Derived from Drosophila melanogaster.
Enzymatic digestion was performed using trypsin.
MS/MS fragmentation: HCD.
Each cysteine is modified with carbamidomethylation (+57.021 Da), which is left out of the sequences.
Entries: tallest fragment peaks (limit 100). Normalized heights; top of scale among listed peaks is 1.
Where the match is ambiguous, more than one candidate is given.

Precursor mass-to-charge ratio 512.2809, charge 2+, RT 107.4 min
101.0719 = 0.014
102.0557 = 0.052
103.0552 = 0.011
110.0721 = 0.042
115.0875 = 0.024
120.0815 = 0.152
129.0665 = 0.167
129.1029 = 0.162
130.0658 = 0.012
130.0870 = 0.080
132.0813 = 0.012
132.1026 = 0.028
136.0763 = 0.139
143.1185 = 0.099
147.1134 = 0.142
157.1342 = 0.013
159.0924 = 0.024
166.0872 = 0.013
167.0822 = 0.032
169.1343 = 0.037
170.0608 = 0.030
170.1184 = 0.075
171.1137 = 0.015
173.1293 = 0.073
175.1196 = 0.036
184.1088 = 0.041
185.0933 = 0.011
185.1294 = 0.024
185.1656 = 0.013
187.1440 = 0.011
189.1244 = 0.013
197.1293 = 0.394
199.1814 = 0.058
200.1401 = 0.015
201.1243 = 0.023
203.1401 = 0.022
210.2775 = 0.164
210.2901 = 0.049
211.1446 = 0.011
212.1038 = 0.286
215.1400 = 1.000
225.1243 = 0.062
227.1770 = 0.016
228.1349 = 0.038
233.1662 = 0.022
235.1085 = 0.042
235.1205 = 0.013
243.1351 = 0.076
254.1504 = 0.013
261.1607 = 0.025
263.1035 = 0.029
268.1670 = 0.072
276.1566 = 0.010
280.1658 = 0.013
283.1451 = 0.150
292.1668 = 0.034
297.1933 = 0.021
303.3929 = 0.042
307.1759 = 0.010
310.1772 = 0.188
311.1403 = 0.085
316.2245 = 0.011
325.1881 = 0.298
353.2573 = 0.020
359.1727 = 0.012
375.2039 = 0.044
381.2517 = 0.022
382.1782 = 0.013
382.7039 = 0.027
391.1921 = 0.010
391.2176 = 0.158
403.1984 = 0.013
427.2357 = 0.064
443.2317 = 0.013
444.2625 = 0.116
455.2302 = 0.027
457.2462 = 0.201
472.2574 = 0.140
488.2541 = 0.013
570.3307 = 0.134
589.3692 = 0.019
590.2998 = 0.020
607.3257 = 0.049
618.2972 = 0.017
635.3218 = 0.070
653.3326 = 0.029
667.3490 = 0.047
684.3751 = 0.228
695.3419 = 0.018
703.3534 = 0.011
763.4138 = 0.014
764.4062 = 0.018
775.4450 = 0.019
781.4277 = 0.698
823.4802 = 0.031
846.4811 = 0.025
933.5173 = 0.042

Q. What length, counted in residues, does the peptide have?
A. 8 residues in total.

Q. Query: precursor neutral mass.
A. 1022.547 Da, from (m/z − 1.00728) × 2.

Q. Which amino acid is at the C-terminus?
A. K (lysine).

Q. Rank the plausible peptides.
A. EIPNLFYK, very high

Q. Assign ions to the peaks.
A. 147.1134 -> y1 | 310.1772 -> y2 | 457.2462 -> y3 | 570.3307 -> y4 | 684.3751 -> y5 | 781.4277 -> y6 | 391.2176 -> y6++ | 243.1351 -> b2 | 129.1029 -> y1-H2O | 130.0870 -> y1-NH3 | 292.1668 -> y2-H2O | 667.3490 -> y5-NH3 | 764.4062 -> y6-NH3 | 382.7039 -> y6-NH3++ | 225.1243 -> b2-H2O | 102.0557 -> a1 | 215.1400 -> a2 | 184.1088 -> internal PN-CO | 200.1401 -> internal NL-CO | 211.1446 -> internal IP | 212.1038 -> internal PN | 228.1349 -> internal NL | 233.1662 -> internal LF-CO | 261.1607 -> internal LF | 283.1451 -> internal FY-CO | 311.1403 -> internal FY | 325.1881 -> internal IPN | 375.2039 -> internal NLF | 472.2574 -> internal PNLF | 635.3218 -> internal PNLFY | 120.0815 -> imm(F) | 136.0763 -> imm(Y)

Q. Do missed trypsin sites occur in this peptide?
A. It has none.

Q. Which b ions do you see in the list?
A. b2.